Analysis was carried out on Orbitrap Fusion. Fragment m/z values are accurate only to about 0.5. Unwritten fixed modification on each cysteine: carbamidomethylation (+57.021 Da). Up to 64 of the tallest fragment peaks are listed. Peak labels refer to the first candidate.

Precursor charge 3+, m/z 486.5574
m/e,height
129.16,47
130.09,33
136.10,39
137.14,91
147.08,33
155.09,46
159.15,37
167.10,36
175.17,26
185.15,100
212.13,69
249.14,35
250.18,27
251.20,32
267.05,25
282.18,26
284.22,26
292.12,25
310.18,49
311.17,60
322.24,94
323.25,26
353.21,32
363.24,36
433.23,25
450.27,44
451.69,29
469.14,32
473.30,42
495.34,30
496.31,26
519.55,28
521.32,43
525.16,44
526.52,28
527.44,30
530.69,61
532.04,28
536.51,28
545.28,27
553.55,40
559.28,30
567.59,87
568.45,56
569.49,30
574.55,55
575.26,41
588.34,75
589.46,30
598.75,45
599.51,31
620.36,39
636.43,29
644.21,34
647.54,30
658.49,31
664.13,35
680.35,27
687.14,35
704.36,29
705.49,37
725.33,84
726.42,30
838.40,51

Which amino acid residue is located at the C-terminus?
R, that is, arginine.

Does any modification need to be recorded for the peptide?
Yes. To be listed: a heavy SILAC label on R12.

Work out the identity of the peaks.
185.15 y1; 282.18 a3; 292.12 b3-H2O; 310.18 b3; 473.30 y3; 521.32 b5; 526.52 y8(2+); 588.34 y4; 589.46 y4 iso1; 620.36 b6; 725.33 y5; 726.42 y5 iso1; 838.40 y6

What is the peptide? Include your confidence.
{"DGHPNVLHDCQR[Label:13C(6)15N(4)]": "99%"}

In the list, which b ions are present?
b3, b5 and b6.

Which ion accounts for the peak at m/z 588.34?
The peak at m/z 588.34 is the ion y4, which here means the last 4 residues (DCQR), charge 1+.

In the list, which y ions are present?
y1, y3, y4, y5, y6 and y8.